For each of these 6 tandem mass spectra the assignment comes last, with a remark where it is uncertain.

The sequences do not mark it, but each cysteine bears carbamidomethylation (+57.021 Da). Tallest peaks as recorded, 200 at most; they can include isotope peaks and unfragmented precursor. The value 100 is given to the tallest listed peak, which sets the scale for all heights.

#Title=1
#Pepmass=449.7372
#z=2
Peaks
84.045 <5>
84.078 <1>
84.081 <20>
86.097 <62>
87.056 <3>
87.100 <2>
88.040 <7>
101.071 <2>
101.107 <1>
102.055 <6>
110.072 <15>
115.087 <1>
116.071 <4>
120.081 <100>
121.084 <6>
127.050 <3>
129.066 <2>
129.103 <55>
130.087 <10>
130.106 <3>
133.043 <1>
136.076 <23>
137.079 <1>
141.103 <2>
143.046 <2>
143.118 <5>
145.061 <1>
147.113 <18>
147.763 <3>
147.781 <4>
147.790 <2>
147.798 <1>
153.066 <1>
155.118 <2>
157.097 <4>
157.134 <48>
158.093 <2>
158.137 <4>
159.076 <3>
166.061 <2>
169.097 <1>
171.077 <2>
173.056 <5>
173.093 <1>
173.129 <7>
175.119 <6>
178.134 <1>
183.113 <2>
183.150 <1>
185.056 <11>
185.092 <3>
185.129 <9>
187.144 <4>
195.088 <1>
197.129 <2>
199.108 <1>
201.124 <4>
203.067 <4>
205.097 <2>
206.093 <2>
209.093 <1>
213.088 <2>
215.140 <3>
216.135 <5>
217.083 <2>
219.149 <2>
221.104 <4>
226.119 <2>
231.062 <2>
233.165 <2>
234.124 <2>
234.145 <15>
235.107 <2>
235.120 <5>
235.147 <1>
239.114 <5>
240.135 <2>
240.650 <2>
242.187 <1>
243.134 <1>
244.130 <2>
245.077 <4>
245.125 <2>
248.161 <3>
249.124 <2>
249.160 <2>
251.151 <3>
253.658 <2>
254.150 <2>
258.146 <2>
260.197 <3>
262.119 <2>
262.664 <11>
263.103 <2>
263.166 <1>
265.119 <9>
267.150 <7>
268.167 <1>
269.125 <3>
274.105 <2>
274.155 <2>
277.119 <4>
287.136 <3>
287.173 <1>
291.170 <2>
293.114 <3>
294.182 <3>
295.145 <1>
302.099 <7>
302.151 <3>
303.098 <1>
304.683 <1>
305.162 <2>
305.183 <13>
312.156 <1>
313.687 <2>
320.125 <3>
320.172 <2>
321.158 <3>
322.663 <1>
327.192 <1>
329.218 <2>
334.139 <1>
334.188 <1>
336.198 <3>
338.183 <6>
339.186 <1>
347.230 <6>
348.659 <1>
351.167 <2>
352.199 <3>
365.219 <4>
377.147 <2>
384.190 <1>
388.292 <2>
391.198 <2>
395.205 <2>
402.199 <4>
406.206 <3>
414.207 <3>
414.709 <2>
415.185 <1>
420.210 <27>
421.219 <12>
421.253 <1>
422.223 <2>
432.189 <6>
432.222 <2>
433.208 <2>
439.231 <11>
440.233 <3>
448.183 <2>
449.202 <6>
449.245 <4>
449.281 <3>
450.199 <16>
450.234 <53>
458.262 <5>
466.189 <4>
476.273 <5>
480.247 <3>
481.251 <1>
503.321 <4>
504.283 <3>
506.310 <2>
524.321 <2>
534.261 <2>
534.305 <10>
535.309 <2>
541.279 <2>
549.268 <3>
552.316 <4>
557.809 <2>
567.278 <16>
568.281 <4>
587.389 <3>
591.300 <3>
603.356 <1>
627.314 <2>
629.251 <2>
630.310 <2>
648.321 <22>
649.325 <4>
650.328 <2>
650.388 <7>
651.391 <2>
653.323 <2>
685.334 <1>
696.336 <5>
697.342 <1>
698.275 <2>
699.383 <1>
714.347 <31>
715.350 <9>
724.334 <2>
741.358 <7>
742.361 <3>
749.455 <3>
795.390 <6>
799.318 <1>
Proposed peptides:
* AIFFN[+0.9840]GTK, near certain, 99%
Backbone bonds with an ion: 6 of 7
Residues whose order the peaks leave open: A1-I2
Annotated peaks: 147.113 -> y1; 248.161 -> y2; 305.183 -> y3; 420.210 -> y4; 567.278 -> y5; 714.347 -> y6; 185.129 -> b2; 129.103 -> y1-H2O; 130.087 -> y1-NH3; 287.173 -> y3-H2O; 402.199 -> y4-H2O; 549.268 -> y5-H2O; 696.336 -> y6-H2O; 157.134 -> a2; 145.061 -> internal N[+0.9840]G-CO; 159.076 -> internal GT; 173.056 -> internal N[+0.9840]G; 235.107 -> internal FN[+0.9840]-CO; 263.103 -> internal FN[+0.9840]; 267.150 -> internal FF-CO; 274.105 -> internal N[+0.9840]GT; 295.145 -> internal FF; 320.125 -> internal FN[+0.9840]G; 84.081 -> immonium K-NH3; 86.097 -> immonium L/I; 101.107 -> immonium K; 120.081 -> immonium F; 87.100 -> immonium L/I isotope; 121.084 -> immonium F isotope; 130.106 -> y1-H2O isotope; 158.137 -> a2 isotope; 421.219 -> y4 isotope; 422.223 -> y4 2nd isotope; 568.281 -> y5 isotope; 697.342 -> y6-H2O isotope; 715.350 -> y6 isotope

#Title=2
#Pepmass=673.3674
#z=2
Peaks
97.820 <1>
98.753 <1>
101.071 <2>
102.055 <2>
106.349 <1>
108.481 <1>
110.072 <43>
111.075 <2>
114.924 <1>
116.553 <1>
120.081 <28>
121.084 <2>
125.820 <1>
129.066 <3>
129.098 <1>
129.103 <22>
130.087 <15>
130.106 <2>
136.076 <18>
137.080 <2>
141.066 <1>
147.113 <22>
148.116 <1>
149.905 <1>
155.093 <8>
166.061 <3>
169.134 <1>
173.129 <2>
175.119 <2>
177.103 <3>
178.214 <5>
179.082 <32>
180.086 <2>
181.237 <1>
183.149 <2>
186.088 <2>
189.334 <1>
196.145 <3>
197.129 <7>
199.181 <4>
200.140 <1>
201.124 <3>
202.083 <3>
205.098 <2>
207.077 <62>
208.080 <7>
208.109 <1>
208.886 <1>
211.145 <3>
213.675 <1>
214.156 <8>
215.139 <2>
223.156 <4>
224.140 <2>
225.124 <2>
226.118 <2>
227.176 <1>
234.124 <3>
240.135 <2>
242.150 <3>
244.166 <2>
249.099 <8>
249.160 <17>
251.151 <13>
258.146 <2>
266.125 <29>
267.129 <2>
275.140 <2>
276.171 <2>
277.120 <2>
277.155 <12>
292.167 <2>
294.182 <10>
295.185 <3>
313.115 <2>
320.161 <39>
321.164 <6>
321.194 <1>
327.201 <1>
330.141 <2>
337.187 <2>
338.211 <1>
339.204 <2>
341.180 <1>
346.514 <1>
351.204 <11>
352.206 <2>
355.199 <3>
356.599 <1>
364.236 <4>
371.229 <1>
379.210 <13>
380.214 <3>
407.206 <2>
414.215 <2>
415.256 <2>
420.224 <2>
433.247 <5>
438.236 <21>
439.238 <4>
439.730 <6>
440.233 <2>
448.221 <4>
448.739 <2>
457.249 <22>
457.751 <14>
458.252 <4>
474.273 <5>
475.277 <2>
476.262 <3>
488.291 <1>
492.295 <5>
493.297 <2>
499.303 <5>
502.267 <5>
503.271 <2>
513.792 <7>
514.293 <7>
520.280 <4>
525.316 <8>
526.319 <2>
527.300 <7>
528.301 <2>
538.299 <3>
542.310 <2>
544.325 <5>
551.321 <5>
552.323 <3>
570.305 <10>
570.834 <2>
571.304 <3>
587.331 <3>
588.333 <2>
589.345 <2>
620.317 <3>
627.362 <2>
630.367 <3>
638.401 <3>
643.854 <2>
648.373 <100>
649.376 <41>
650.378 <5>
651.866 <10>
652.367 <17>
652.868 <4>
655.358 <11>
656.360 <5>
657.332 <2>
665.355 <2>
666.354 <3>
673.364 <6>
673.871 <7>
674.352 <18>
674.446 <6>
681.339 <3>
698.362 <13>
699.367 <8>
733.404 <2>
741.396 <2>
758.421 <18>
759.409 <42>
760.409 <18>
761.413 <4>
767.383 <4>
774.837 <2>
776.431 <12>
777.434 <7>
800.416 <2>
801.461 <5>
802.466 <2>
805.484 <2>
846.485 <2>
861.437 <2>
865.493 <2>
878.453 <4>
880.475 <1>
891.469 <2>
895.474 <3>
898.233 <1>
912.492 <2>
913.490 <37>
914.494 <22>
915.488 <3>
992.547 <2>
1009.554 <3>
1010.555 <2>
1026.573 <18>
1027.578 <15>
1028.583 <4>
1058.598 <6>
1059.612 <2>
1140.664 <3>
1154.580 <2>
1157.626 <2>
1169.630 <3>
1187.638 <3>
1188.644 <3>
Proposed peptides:
* [+42.0106]-YLLHQPLSGFK picked at isotope +1, very likely, 90%
Backbone bonds with an ion: 9 of 10
Residues whose order the peaks leave open: Y1-L2
Annotated peaks: 147.113 -> y1; 294.182 -> y2; 351.204 -> y3; 438.236 -> y4; 551.321 -> y5; 648.373 -> y6; 776.431 -> y7; 913.490 -> y8; 457.249 -> y8^2+; 1026.573 -> y9; 513.792 -> y9^2+; 129.103 -> y1-H2O; 130.087 -> y1-NH3; 276.171 -> y2-H2O; 277.155 -> y2-NH3; 420.224 -> y4-H2O; 630.367 -> y6-H2O; 758.421 -> y7-H2O; 759.409 -> y7-NH3; 895.474 -> y8-H2O; 448.739 -> y8-NH3^2+; 1009.554 -> y9-NH3; 173.129 -> internal LS-CO; 177.103 -> internal GF-CO; 183.149 -> internal PL-CO; 199.181 -> internal LL-CO; 201.124 -> internal LS; 205.098 -> internal GF; 211.145 -> internal PL; 223.156 -> internal LH-CO; 226.118 -> internal QP; 227.176 -> internal LL; 240.135 -> internal LSG-H2O; 251.151 -> internal LH; 258.146 -> internal LSG; 266.125 -> internal HQ; 339.204 -> internal QPL; 355.199 -> internal PLSG; 364.236 -> internal LLH; 379.210 -> internal LHQ; 476.262 -> internal LHQP; 492.295 -> internal LLHQ; 502.267 -> internal PLSGF; 101.071 -> immonium Q; 110.072 -> immonium H; 120.081 -> immonium F; 136.076 -> immonium Y; 111.075 -> immonium H isotope; 121.084 -> immonium F isotope; 130.106 -> y1-H2O isotope; 137.080 -> immonium Y isotope; 148.116 -> y1 isotope; 267.129 -> internal HQ isotope; 295.185 -> y2 isotope; 352.206 -> y3 isotope; 380.214 -> internal LHQ isotope; 439.238 -> y4 isotope; 457.751 -> y8^2+ isotope; 458.252 -> y8^2+ 2nd isotope; 493.297 -> internal LLHQ isotope; 503.271 -> internal PLSGF isotope; 514.293 -> y9^2+ isotope; 552.323 -> y5 isotope; 649.376 -> y6 isotope; 650.378 -> y6 2nd isotope; 760.409 -> y7-NH3 isotope; 761.413 -> y7-NH3 2nd isotope; 777.434 -> y7 isotope; 914.494 -> y8 isotope; 915.488 -> y8 2nd isotope; 1010.555 -> y9-NH3 isotope; 1027.578 -> y9 isotope; 1028.583 -> y9 2nd isotope

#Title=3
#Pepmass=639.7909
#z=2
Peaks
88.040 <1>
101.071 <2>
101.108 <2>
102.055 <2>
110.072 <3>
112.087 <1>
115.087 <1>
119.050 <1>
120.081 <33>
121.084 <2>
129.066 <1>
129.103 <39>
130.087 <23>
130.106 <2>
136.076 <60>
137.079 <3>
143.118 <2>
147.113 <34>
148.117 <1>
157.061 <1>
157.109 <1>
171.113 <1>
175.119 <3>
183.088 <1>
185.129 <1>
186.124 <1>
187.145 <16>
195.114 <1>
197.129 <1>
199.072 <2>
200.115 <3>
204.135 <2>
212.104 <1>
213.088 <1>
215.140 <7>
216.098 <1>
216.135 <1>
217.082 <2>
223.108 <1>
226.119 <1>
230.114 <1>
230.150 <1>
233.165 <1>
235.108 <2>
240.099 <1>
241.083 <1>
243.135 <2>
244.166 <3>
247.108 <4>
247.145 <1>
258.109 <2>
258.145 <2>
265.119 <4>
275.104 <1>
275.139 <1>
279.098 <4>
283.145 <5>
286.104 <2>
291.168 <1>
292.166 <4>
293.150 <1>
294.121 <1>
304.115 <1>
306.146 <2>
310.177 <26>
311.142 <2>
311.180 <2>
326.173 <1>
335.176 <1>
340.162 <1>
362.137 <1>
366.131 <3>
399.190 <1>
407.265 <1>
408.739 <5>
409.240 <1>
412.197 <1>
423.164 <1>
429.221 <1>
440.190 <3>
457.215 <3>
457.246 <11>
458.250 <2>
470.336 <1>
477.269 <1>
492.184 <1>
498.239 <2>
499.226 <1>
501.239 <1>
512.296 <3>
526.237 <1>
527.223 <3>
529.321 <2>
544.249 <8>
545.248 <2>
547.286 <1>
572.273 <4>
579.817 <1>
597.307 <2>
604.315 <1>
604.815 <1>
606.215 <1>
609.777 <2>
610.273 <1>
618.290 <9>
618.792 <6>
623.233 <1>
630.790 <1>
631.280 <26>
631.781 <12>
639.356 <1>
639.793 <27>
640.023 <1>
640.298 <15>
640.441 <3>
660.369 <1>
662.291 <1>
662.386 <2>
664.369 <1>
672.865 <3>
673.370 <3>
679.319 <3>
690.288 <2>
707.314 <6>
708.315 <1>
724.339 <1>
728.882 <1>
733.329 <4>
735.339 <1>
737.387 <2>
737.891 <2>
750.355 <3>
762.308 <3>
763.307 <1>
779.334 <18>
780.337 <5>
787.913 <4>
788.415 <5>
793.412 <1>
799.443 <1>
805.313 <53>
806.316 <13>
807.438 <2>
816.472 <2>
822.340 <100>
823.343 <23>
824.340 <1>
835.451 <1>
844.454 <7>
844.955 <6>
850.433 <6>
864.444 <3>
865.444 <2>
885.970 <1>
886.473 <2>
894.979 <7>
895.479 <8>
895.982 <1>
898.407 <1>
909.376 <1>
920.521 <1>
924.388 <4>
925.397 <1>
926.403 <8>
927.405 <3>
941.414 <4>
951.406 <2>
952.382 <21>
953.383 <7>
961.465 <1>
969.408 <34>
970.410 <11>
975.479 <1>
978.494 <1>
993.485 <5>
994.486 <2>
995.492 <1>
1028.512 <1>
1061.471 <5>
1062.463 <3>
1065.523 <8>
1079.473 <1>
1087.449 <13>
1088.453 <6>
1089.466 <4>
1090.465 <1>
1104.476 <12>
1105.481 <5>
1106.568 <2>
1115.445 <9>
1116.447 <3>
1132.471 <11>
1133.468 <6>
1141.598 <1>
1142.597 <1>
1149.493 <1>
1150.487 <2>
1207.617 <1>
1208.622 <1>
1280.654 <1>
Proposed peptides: unidentified

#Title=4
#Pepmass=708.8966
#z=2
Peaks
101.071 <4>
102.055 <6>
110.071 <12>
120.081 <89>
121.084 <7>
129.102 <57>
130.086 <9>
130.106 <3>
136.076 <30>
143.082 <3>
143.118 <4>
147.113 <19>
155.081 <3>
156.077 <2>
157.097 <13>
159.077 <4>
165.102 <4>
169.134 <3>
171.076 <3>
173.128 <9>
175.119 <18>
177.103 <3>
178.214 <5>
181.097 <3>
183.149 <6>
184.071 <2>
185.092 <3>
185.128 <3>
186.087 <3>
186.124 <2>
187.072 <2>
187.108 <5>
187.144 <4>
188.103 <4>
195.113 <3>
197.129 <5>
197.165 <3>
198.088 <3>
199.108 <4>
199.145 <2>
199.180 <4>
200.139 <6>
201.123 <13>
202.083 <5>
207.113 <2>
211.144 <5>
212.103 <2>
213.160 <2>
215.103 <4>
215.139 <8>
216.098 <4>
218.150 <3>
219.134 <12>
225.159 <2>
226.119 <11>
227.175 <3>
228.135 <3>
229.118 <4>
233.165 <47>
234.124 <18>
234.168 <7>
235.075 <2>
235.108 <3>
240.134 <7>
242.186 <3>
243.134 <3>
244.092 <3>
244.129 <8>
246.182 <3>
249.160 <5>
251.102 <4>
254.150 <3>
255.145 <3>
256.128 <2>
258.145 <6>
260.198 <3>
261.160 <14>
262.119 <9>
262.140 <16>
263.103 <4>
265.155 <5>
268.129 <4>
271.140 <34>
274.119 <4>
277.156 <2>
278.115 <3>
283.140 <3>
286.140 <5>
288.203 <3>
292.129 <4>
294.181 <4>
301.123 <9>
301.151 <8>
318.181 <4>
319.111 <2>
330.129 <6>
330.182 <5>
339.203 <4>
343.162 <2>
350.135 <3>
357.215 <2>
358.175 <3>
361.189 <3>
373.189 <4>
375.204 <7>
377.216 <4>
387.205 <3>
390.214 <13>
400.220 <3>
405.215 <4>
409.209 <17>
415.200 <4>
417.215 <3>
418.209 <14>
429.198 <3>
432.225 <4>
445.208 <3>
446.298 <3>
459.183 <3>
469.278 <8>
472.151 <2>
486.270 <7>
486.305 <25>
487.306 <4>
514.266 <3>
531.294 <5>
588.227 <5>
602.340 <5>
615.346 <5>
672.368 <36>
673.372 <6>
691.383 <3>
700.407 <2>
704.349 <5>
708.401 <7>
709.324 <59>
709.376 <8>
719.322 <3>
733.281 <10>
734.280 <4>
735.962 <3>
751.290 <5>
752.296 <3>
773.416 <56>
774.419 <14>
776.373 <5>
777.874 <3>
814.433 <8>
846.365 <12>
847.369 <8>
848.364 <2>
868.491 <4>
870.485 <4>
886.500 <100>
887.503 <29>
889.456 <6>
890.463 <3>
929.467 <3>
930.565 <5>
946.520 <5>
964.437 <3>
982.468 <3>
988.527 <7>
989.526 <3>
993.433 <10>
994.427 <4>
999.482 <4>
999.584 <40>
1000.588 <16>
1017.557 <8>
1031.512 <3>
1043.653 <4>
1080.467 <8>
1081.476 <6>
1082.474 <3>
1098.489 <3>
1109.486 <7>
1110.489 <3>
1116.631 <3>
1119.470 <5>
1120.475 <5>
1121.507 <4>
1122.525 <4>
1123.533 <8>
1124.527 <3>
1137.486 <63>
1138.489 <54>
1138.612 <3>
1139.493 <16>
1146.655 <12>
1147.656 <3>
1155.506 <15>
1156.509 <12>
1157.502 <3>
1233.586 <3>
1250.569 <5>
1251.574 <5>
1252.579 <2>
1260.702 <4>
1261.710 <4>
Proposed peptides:
* [+42.0106]-FKRN[+0.9840]LALIENR, very likely, 85%
* something else, long shot, 15%
Backbone bonds with an ion: 5 of 10
Residues whose order the peaks leave open: F1-K2, R3-A6, E9-N10
Annotated peaks: 175.119 -> y1; 418.209 -> y3; 531.294 -> y4; 318.181 -> b2; 773.416 -> b6; 387.205 -> b6^2+; 886.500 -> b7; 999.584 -> b8; 514.266 -> y4-NH3; 301.151 -> b2-NH3; 868.491 -> b7-H2O; 446.298 -> a3; 700.407 -> p-NH3^2+; 102.055 -> immonium E; 120.081 -> immonium F; 121.084 -> immonium F isotope; 774.419 -> b6 isotope; 887.503 -> b7 isotope; 1000.588 -> b8 isotope

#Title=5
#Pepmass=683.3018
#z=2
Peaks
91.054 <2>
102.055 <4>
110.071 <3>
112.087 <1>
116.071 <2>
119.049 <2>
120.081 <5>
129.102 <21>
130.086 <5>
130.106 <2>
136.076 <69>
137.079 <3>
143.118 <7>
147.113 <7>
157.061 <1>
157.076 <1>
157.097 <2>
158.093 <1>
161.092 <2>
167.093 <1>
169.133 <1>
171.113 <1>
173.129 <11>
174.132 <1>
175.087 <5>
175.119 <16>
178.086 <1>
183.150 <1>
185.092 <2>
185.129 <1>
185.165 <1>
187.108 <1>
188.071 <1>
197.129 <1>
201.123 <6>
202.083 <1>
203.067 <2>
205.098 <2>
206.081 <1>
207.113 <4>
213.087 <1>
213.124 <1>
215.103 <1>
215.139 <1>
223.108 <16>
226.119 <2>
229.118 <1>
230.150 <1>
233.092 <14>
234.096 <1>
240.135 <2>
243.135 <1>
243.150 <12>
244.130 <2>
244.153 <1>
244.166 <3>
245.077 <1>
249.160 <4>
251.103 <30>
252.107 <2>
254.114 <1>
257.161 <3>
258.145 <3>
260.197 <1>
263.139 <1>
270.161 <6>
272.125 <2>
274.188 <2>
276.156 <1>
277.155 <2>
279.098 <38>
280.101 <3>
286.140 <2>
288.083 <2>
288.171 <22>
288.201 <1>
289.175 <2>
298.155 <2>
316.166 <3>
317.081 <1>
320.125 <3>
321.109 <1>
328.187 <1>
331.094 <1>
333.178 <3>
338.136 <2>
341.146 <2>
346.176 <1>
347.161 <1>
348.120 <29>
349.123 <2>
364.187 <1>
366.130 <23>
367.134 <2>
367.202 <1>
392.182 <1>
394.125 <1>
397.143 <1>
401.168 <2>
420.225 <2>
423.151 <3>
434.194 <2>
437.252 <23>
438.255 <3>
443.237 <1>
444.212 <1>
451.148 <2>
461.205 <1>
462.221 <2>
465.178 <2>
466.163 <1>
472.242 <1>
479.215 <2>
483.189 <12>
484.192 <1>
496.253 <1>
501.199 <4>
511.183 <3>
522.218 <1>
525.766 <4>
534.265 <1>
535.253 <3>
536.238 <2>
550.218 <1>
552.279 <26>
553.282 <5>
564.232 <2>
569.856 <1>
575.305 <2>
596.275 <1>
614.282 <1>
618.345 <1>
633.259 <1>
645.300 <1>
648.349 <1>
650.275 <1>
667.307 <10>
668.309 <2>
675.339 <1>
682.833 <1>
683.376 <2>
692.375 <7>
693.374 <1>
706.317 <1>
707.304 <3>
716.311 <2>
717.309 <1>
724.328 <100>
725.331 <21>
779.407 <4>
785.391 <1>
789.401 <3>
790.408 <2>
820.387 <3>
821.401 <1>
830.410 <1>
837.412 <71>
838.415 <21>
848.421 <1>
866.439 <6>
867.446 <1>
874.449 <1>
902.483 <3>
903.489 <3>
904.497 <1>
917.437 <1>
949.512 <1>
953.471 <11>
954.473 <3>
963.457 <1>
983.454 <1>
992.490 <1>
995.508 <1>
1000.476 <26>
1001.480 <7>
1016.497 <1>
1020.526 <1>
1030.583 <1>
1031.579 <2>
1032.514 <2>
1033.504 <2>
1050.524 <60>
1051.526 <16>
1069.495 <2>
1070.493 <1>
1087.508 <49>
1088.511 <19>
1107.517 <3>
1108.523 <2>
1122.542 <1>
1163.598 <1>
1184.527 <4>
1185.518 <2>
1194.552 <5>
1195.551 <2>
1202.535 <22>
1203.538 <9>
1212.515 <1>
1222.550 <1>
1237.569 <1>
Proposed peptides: none found

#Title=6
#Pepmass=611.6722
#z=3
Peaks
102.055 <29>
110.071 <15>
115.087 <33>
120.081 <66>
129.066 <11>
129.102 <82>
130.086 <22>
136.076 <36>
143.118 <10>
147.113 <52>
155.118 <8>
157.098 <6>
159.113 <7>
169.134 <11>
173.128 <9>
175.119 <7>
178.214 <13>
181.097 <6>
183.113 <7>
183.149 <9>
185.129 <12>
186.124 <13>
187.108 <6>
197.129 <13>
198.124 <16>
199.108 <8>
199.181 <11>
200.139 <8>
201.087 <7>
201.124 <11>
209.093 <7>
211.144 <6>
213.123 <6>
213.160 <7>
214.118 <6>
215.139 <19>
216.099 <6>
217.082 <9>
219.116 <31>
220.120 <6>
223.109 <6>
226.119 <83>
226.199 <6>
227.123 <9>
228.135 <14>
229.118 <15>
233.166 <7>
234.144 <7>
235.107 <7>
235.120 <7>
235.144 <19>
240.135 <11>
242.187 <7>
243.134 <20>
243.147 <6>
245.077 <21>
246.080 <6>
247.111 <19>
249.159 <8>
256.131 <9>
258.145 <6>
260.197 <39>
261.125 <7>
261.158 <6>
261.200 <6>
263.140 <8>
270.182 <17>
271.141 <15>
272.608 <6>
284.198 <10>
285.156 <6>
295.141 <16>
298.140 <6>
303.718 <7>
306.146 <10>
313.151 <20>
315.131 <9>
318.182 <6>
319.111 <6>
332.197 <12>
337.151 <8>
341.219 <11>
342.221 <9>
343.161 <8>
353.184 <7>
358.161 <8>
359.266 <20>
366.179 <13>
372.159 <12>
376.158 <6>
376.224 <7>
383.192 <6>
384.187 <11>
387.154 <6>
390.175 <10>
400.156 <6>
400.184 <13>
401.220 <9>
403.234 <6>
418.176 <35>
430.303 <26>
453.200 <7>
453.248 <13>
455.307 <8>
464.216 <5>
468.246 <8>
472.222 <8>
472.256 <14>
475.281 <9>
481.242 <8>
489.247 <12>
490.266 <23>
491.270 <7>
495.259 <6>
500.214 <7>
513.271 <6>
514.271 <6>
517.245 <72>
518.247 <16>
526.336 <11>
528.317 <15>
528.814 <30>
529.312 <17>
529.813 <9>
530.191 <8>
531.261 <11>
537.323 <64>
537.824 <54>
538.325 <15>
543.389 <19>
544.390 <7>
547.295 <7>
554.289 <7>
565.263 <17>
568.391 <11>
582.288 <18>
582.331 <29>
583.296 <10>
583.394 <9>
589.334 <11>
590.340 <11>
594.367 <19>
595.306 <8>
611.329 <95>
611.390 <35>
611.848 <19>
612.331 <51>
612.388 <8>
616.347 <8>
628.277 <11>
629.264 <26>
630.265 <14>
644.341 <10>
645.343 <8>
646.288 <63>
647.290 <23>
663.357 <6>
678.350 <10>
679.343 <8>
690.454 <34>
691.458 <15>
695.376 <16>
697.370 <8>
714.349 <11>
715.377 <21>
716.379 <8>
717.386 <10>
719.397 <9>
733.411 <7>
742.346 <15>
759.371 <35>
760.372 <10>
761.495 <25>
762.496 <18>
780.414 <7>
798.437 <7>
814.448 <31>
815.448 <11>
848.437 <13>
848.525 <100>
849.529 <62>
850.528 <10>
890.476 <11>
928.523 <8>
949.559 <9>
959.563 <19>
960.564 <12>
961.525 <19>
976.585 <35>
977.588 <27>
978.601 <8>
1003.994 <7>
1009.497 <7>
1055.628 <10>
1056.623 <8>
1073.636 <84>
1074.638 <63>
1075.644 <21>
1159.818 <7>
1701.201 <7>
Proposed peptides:
* M[+15.9949]VGNVEIPQSAFLAVLK picked at isotope +1, near certain, 99%
Backbone bonds with an ion: 14 of 16
Residues whose order the peaks leave open: M1-V2, G3-N4
Annotated peaks: 147.113 -> y1; 260.197 -> y2; 359.266 -> y3; 430.303 -> y4; 543.389 -> y5; 690.454 -> y6; 761.495 -> y7; 848.525 -> y8; 976.585 -> y9; 1073.636 -> y10; 537.323 -> y10^2+; 247.111 -> b2; 418.176 -> b4; 517.245 -> b5; 646.288 -> b6; 759.371 -> b7; 129.102 -> y1-H2O; 130.086 -> y1-NH3; 242.187 -> y2-H2O; 959.563 -> y9-NH3; 1055.628 -> y10-H2O; 528.317 -> y10-H2O^2+; 528.814 -> y10-NH3^2+; 183.113 -> b2-CH4SO; 240.135 -> b3-CH4SO; 453.248 -> b5-CH4SO; 500.214 -> b5-NH3; 582.288 -> b6-CH4SO; 628.277 -> b6-H2O; 629.264 -> b6-NH3; 695.376 -> b7-CH4SO; 742.346 -> b7-NH3; 219.116 -> a2; 390.175 -> a4; 489.247 -> a5; 157.098 -> internal VG; 183.149 -> internal IP-CO; 185.129 -> internal LA; 186.124 -> internal NV-CO; 198.124 -> internal PQ-CO; 201.124 -> internal VE-CO; 211.144 -> internal IP; 213.160 -> internal VL; 214.118 -> internal NV; 215.139 -> internal EI-CO; 216.099 -> internal QS; 226.119 -> internal PQ; 229.118 -> internal VE; 233.166 -> internal FL-CO; 243.134 -> internal EI; 261.158 -> internal FL; 271.141 -> internal VGN; 284.198 -> internal LAV; 295.141 -> internal PQS-H2O; 306.146 -> internal SAF; 313.151 -> internal PQS; 332.197 -> internal AFL; 343.161 -> internal NVE; 384.187 -> internal PQSA; 400.184 -> internal GNVE; 403.234 -> internal AFLA; 468.246 -> internal EIPQ; 531.261 -> internal PQSAF; 644.341 -> internal PQSAFL; 102.055 -> immonium E; 120.081 -> immonium F; 220.120 -> a2 isotope; 227.123 -> internal PQ isotope; 261.200 -> y2 isotope; 518.247 -> b5 isotope; 529.312 -> y10-NH3^2+ isotope; 529.813 -> y10-NH3^2+ 2nd isotope; 537.824 -> y10^2+ isotope; 538.325 -> y10^2+ 2nd isotope; 544.390 -> y5 isotope; 583.296 -> b6-CH4SO isotope; 630.265 -> b6-NH3 isotope; 645.343 -> internal PQSAFL isotope; 647.290 -> b6 isotope; 691.458 -> y6 isotope; 760.372 -> b7 isotope; 762.496 -> y7 isotope; 849.529 -> y8 isotope; 850.528 -> y8 2nd isotope; 960.564 -> y9-NH3 isotope; 977.588 -> y9 isotope; 978.601 -> y9 2nd isotope; 1056.623 -> y10-H2O isotope; 1074.638 -> y10 isotope; 1075.644 -> y10 2nd isotope

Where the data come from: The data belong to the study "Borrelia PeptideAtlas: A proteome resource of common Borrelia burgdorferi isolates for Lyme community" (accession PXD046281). The sample material stems from Borreliella burgdorferi. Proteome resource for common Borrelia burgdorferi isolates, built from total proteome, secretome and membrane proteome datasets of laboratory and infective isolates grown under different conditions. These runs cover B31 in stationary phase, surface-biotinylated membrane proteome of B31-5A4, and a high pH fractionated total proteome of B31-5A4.